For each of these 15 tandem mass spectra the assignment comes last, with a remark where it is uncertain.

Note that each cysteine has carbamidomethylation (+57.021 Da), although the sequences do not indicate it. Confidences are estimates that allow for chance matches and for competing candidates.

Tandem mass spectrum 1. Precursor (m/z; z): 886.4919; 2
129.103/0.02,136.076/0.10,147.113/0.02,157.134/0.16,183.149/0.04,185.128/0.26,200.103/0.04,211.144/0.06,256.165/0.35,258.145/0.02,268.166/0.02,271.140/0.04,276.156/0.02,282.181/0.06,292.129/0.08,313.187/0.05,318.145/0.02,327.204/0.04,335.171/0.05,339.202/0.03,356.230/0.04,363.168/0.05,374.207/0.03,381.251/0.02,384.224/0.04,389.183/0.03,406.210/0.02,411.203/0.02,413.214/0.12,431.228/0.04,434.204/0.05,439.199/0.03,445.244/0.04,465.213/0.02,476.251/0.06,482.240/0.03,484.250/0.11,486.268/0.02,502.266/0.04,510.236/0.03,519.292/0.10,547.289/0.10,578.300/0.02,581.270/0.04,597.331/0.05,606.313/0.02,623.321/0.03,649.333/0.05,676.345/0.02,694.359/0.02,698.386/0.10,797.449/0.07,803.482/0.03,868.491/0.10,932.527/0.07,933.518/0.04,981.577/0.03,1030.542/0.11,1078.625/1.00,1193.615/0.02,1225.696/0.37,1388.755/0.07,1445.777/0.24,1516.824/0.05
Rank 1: ALAAGYFPLAVTLAHEK
Reliability: firm, 99%
Formula: C84H130N20O22 | Calculated mass: 1770.9669 Da | Cleavages seen: 15 of 16 | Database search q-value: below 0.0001
Peak annotations: 129.103 (y1-H2O), 136.076 (immonium Y), 147.113 (y1), 157.134 (a2), 183.149 (internal-PL-CO), 185.128 (b2), 200.103 (internal-AAG), 211.144 (internal-PL), 256.165 (b3), 258.145 (y2-H2O), 276.156 (y2), 282.181 (internal-PLA), 292.129 (internal-AGY), 313.187 (internal-LAAG), 327.204 (b4), 356.230 (a5), 363.168 (internal-AAGY), 381.251 (internal-PLAV), 384.224 (b5), 413.214 (y3), 439.199 (internal-AGYF), 465.213 (internal-GYFP), 484.250 (y4), 519.292 (a6), 547.289 (b6), 597.331 (y5), 676.345 (b7-H2O), 694.359 (b7), 698.386 (y6), 797.449 (y7), 868.491 (y8), 981.577 (y9), 1078.625 (y10), 1225.696 (y11), 1388.755 (y12), 1445.777 (y13), 1516.824 (y14)

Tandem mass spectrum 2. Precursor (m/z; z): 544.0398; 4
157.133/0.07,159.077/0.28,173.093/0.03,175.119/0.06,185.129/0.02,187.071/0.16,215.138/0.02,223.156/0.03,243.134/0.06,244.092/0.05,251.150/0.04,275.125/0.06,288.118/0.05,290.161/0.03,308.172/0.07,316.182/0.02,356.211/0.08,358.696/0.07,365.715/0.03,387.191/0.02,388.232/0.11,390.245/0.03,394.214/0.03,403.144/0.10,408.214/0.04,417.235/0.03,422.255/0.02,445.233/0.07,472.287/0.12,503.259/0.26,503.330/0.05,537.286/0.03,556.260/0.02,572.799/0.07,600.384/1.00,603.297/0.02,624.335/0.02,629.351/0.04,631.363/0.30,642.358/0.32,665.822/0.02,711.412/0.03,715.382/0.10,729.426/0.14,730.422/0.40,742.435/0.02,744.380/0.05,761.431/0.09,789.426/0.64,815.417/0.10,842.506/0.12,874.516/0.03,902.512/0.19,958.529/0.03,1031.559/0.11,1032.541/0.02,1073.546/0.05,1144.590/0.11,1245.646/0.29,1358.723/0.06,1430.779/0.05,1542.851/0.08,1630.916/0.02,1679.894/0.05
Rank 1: GEGIHHIAITADDIVKDVNR
Reliability: firm, 99%
Formula: C93H153N29O31 | Calculated mass: 2172.1287 Da | Cleavages seen: 16 of 19 | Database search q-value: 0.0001
Peak annotations: 157.133 (internal-IA-CO), 159.077 (a2), 173.093 (internal-TA), 175.119 (y1), 185.129 (internal-IA), 187.071 (b2), 215.138 (internal-IT), 223.156 (internal-IH-CO), 244.092 (b3), 251.150 (internal-IH), 275.125 (internal-HH), 288.118 (internal-TAD), 308.172 (internal-GIH), 316.182 (y5²⁺), 365.715 (y6²⁺), 388.232 (y3), 403.144 (internal-TADD), 408.214 (b8²⁺), 422.255 (y7²⁺), 445.233 (internal-GIHH), 503.259 (y4), 537.286 (y9²⁺), 572.799 (y10²⁺), 631.363 (y5), 665.822 (b13²⁺), 715.382 (y13²⁺), 730.422 (y6), 744.380 (b7), 815.417 (b8), 958.529 (y8), 1073.546 (y9), 1144.590 (y10), 1245.646 (y11), 1358.723 (y12), 1542.851 (y14), 1679.894 (y15)

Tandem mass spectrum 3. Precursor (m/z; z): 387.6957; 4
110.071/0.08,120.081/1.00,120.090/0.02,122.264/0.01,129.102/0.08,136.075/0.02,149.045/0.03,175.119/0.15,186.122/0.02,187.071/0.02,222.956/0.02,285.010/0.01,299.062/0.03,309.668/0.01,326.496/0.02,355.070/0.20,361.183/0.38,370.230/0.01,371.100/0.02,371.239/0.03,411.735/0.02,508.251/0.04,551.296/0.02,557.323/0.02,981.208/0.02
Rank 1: GKEVHVENFFGER
Reliability: good, 90%
Formula: C69H102N20O21 | Calculated mass: 1546.7528 Da | Cleavages seen: 5 of 12 | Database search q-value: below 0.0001
Peak annotations: 110.071 (immonium H), 120.081 (immonium F), 175.119 (y1), 186.122 (b2), 187.071 (internal-GE), 361.183 (y3), 508.251 (y4), 551.296 (b5)

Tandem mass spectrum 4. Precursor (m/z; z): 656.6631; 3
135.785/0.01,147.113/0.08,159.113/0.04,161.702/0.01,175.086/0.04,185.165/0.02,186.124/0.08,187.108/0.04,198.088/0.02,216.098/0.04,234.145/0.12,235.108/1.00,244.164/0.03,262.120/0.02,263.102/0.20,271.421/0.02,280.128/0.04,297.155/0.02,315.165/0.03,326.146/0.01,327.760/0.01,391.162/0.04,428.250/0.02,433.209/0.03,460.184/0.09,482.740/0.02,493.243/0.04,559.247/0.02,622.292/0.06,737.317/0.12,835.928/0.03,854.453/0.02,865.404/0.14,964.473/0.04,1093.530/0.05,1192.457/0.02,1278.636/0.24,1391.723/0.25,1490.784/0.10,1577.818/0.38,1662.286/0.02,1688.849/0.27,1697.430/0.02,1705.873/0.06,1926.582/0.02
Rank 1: DFQSVIGKEVKDEMQSK
Reliability: firm, 99%
Formula: C84H138N22O30S | Calculated mass: 1966.9670 Da | Cleavages seen: 13 of 16 | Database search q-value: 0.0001
Peak annotations: 147.113 (y1), 159.113 (internal-SV-CO), 186.124 (internal-GK), 187.108 (internal-SV), 198.088 (internal-QS-H2O), 216.098 (internal-QS), 234.145 (y2), 235.108 (a2), 263.102 (b2), 297.155 (internal-QSV-H2O), 315.165 (internal-QSV), 391.162 (b3), 428.250 (internal-QSVI), 433.209 (y7²⁺), 460.184 (b4-H2O), 482.740 (y8²⁺), 493.243 (y4), 559.247 (b5-H2O), 622.292 (y5), 737.317 (y6), 865.404 (y7), 964.473 (y8), 1093.530 (y9), 1278.636 (y11), 1391.723 (y12), 1490.784 (y13), 1577.818 (y14), 1688.849 (y15-NH3), 1705.873 (y15)

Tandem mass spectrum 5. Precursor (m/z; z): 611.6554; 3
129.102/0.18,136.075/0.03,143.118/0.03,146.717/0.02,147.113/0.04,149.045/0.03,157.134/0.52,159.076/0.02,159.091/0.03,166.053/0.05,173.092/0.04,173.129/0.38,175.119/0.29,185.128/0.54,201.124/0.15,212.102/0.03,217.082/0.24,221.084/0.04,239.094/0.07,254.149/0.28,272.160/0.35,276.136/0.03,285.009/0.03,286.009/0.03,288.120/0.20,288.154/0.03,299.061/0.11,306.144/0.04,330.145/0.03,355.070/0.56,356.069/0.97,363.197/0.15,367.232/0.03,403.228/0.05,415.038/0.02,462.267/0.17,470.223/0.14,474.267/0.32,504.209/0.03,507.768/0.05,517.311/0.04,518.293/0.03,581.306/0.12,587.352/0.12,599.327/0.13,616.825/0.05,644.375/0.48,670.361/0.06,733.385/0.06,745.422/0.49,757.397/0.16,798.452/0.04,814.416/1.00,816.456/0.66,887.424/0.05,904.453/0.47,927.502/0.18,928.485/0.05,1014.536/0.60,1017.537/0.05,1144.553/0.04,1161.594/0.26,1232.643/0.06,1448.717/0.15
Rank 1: IASLSEAFSIGSAHVSTR
Reliability: firm, 99%
Formula: C79H129N23O27 | Calculated mass: 1831.9428 Da | Cleavages seen: 14 of 17 | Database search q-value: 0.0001
Peak annotations: 157.134 (a2), 159.076 (internal-AS), 173.129 (internal-SL-CO), 175.119 (y1), 185.128 (b2), 201.124 (internal-SL), 217.082 (internal-SE), 254.149 (b3-H2O), 272.160 (b3), 288.120 (internal-SEA), 288.154 (internal-SLS), 306.144 (internal-AFS), 363.197 (y3), 367.232 (b4-H2O), 462.267 (y4), 507.768 (y10²⁺), 581.306 (y11²⁺), 599.327 (y5), 616.825 (y12²⁺), 670.361 (y6), 757.397 (y7), 814.416 (y8), 927.502 (y9), 1014.536 (y10), 1161.594 (y11), 1232.643 (y12), 1448.717 (y14)

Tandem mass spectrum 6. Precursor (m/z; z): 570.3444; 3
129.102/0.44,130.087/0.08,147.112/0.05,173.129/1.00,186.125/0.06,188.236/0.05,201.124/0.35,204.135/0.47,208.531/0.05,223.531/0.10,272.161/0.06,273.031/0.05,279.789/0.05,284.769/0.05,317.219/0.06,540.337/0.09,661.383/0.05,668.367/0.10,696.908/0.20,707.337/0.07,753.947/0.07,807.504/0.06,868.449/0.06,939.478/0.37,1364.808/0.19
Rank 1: IRRGEIVGVVGANALGK
Reliability: good, 90%
Formula: C74H133N25O21 | Calculated mass: 1708.0108 Da | Cleavages seen: 5 of 16 | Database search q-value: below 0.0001
Peak annotations: 129.102 (y1-H2O), 130.087 (y1-NH3), 147.112 (y1), 186.125 (y2-H2O), 204.135 (y2), 317.219 (y3), 540.337 (b10²⁺), 661.383 (b13²⁺), 696.908 (b14²⁺)

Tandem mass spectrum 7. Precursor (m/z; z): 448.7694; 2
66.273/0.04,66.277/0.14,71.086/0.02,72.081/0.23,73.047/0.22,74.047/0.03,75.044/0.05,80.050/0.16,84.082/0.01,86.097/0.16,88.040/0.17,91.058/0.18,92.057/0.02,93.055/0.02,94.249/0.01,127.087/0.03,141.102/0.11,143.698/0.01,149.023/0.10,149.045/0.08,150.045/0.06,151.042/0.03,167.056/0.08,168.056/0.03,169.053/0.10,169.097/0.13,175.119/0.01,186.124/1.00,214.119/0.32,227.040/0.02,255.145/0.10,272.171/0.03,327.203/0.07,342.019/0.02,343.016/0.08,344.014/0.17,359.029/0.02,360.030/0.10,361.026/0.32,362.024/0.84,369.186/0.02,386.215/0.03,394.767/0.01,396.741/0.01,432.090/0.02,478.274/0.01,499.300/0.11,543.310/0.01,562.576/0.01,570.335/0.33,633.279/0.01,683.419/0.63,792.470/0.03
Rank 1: NVLALNPR
Reliability: firm, 99%
Formula: C39H69N13O11 | Calculated mass: 895.5240 Da | Cleavages seen: 6 of 7 | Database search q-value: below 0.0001
Peak annotations: 72.081 (immonium V), 86.097 (immonium L/I), 175.119 (y1), 186.124 (a2), 214.119 (b2), 255.145 (y2-NH3), 272.171 (y2), 327.203 (b3), 369.186 (y3-NH3), 386.215 (y3), 499.300 (y4), 570.335 (y5), 683.419 (y6)

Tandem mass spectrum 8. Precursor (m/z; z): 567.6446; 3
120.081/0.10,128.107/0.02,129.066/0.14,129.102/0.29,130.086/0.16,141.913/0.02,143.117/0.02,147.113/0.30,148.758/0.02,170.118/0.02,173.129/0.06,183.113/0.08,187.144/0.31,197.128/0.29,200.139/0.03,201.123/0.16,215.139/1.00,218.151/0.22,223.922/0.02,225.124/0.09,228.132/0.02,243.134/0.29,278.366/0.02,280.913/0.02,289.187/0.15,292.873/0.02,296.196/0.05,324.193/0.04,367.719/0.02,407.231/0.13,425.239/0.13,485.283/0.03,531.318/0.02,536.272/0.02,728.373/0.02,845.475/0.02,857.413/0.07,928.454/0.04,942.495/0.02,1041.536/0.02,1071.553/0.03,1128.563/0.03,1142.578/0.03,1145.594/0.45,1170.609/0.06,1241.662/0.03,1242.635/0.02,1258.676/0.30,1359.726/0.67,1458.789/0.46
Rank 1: EIVTINADRSALEAAK
Reliability: firm, 99%
Formula: C72H125N21O26 | Calculated mass: 1699.9105 Da | Cleavages seen: 9 of 15 | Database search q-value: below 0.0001
Peak annotations: 129.102 (y1-H2O), 130.086 (y1-NH3), 147.113 (y1), 200.139 (y2-H2O), 201.123 (y2-NH3), 215.139 (a2), 218.151 (y2), 225.124 (b2-H2O), 228.132 (internal-IN), 243.134 (b2), 289.187 (y3), 324.193 (b3-H2O), 425.239 (b4-H2O), 531.318 (y5), 845.475 (y8), 942.495 (y9-H2O), 1128.563 (y11-NH3), 1145.594 (y11), 1170.609 (b11), 1241.662 (y12-NH3), 1258.676 (y12), 1359.726 (y13), 1458.789 (y14)

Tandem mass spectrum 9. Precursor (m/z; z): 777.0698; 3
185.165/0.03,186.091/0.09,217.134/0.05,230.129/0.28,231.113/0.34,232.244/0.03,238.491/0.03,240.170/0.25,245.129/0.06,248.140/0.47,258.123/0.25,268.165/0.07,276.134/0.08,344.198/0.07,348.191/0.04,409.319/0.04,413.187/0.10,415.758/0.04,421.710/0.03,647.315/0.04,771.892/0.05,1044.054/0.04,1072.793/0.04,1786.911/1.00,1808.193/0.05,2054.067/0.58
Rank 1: QFPGIPFVAEEQDRQVNAGVK
Reliability: tentative, 60%
Peak annotations: 217.134 (internal-FP-CO), 245.129 (internal-FP), 248.140 (a2), 258.123 (b2-H2O), 268.165 (internal-PGI), 276.134 (b2), 344.198 (internal-PFV), 413.187 (b4-NH3), 771.892 (y14²⁺), 1786.911 (y16), 2054.067 (y19)

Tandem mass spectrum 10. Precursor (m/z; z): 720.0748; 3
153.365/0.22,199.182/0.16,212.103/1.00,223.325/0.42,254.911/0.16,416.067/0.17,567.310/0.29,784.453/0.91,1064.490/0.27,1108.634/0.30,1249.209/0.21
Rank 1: ILPEINLEQPNIPAEILNK
Reliability: tentative, 60%
Peak annotations: 199.182 (a2), 567.310 (internal-PEINL), 784.453 (y7), 1108.634 (y10)

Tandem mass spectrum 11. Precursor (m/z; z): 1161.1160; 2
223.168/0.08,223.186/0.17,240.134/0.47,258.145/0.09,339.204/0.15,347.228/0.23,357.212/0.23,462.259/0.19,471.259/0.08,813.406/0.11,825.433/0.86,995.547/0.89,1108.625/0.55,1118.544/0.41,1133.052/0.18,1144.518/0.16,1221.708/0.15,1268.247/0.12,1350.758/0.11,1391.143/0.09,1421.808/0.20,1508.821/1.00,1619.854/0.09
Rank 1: EKVNENVSAEILGISLYDSIK
Reliability: firm, 99%
Formula: C102H169N25O36 | Calculated mass: 2320.2162 Da | Cleavages seen: 12 of 20 | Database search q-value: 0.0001
Peak annotations: 240.134 (b2-H2O), 258.145 (b2), 339.204 (b3-H2O), 347.228 (y3), 357.212 (b3), 462.259 (y4), 471.259 (b4), 813.406 (b7), 825.433 (y7), 995.547 (y9), 1108.625 (y10), 1221.708 (y11), 1350.758 (y12), 1421.808 (y13), 1508.821 (y14)

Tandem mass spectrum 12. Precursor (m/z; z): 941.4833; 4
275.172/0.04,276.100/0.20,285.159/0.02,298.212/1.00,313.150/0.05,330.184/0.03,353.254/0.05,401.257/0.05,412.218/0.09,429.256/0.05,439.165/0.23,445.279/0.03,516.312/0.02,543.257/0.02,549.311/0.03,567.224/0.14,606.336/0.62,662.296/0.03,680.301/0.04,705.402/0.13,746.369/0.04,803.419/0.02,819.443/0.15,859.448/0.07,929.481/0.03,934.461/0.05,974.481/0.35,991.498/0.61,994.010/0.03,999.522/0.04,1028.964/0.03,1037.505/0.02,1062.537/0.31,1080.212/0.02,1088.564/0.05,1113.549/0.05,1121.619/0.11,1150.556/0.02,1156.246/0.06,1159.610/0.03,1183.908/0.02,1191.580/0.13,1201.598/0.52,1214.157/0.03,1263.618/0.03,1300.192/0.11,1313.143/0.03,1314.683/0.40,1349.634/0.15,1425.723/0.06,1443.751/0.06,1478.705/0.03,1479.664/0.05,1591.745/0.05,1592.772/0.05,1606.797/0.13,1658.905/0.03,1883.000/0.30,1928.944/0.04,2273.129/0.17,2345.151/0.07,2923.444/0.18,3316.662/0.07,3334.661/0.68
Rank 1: VVVMPSGAVGEIKSIETHHTVLESAEAGDNVGFNLR
Reliability: good, 90%
Formula: C163H264N46O54S | Calculated mass: 3761.9047 Da | Cleavages seen: 15 of 35 | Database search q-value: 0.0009
Peak annotations: 298.212 (b3), 313.150 (internal-PSGA), 330.184 (internal-VVM), 401.257 (a4), 412.218 (internal-PSGAV), 429.256 (b4), 549.311 (y4), 606.336 (y5), 705.402 (y6), 819.443 (y7), 934.461 (y8), 974.481 (y9-NH3), 991.498 (y9), 1062.537 (y10), 1121.619 (b12-H2O), 1191.580 (y11), 1349.634 (y13), 1478.705 (y14), 1591.745 (y15), 1928.944 (y18), 2923.444 (y27), 3316.662 (y32-H2O), 3334.661 (y32)

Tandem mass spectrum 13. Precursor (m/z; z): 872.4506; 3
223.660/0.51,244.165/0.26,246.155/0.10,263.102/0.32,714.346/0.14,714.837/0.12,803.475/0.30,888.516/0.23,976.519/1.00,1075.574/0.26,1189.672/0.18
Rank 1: FDVEKLLHDSNELVFQNLTEPK
Reliability: tentative, 60%
Peak annotations: 244.165 (y2), 263.102 (b2), 714.346 (b12²⁺), 976.519 (y8), 1075.574 (y9)

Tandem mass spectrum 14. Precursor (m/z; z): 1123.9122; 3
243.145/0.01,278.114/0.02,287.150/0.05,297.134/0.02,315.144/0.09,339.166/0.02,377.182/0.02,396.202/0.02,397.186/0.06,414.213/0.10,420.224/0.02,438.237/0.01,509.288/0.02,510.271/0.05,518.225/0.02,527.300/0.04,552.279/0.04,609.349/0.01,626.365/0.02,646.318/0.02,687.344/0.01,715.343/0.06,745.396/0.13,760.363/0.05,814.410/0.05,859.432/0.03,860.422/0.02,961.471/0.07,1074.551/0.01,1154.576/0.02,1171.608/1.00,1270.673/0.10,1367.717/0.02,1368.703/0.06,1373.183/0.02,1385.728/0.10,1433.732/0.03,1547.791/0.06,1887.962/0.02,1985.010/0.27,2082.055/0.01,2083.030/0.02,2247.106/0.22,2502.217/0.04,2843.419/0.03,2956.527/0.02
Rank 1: QWVIVNKPSGFEPPGSVNYVPITDGEQAKGR
Reliability: firm, 99%
Formula: C152H233N41O46 | Calculated mass: 3368.7153 Da | Cleavages seen: 15 of 30 | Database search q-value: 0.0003
Peak annotations: 243.145 (internal-NK), 278.114 (internal-NY), 287.150 (a2), 297.134 (b2-H2O), 315.144 (b2), 339.166 (internal-PPGS), 377.182 (internal-VNY), 396.202 (b3-H2O), 397.186 (b3-NH3), 414.213 (b3), 438.237 (internal-PPGSV), 509.288 (b4-H2O), 510.271 (b4-NH3), 518.225 (internal-PSGFE), 527.300 (b4), 552.279 (internal-PPGSVN), 609.349 (b5-NH3), 626.365 (b5), 745.396 (y7), 860.422 (y8), 961.471 (y9), 1074.551 (y10), 1154.576 (y11-NH3), 1171.608 (y11), 1270.673 (y12), 1367.717 (b12-H2O), 1368.703 (b12-NH3), 1385.728 (b12), 1433.732 (y13), 1547.791 (y14), 1887.962 (y18), 1985.010 (y19), 2082.055 (b19-H2O), 2083.030 (b19-NH3), 2502.217 (y24), 2843.419 (y27), 2956.527 (y28)

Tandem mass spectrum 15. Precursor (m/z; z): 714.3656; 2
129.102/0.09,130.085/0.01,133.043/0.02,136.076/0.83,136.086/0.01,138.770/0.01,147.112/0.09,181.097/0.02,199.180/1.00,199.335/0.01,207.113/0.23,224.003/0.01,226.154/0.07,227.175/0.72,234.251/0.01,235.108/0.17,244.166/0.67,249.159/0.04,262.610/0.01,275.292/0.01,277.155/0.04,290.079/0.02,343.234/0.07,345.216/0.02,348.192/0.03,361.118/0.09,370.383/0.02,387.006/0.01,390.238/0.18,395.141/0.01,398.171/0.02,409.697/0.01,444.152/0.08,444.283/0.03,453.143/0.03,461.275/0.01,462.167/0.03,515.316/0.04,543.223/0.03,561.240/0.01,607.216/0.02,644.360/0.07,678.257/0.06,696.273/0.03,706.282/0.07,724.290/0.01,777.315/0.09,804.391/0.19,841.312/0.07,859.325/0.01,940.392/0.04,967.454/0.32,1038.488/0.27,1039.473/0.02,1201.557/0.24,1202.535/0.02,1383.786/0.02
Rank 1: LLYAYCEATVPK
Reliability: firm, 99%
Formula: C66H102N14O19S | Calculated mass: 1426.7166 Da | Cleavages seen: 10 of 11 | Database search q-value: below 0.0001
Peak annotations: 129.102 (y1-H2O), 130.085 (y1-NH3), 133.043 (immonium C(cam)), 136.076 (immonium Y), 147.112 (y1), 199.180 (a2), 207.113 (internal-YA-CO), 226.154 (y2-H2O), 227.175 (b2), 235.108 (internal-YA), 244.166 (y2), 249.159 (internal-LY-CO), 277.155 (internal-LY), 290.079 (internal-CE), 343.234 (y3), 348.192 (internal-LYA), 361.118 (internal-CEA), 390.238 (b3), 395.141 (internal-AYC), 398.171 (internal-YAY), 444.283 (y4), 453.143 (internal-YCE), 461.275 (b4), 462.167 (internal-CEAT), 515.316 (y5), 644.360 (y6), 804.391 (y7), 967.454 (y8), 1038.488 (y9), 1201.557 (y10)

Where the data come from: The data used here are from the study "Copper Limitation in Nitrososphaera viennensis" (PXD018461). Sample from Nitrososphaera viennensis EN76. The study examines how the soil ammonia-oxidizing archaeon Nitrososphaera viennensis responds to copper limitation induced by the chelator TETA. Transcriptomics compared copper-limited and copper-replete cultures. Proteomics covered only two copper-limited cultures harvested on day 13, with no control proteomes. The peptides come from proteins digested with trypsin. MS/MS acquired on Q Exactive Plus. The peak lists were processed by MaxQuant, which moves fragments of known charge to their 1+ m/z.